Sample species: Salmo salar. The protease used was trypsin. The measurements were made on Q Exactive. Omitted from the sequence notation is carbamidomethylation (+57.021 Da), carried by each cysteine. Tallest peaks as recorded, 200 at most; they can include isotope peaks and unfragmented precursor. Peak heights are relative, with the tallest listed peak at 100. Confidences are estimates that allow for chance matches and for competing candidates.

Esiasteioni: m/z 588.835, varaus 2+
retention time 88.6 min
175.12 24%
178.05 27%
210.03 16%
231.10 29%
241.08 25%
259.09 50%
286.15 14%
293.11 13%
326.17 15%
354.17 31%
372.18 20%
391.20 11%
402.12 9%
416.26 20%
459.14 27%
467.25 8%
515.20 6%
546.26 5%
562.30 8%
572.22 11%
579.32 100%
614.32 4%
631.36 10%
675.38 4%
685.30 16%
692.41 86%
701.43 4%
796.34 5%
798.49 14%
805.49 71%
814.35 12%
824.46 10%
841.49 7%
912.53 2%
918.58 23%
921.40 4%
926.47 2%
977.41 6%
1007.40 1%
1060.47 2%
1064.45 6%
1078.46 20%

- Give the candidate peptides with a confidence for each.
  EEILIYLQR (0.99)

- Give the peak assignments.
  y1 175.12; y3 416.26; y4 579.32; y5 692.41; y6 805.49; y7 918.58; b2 259.09; b3 372.18; y2-NH3 286.15; y4-NH3 562.30; y5-NH3 675.38; b2-H2O 241.08; b3-H2O 354.17; b4-H2O 467.25; a2 231.10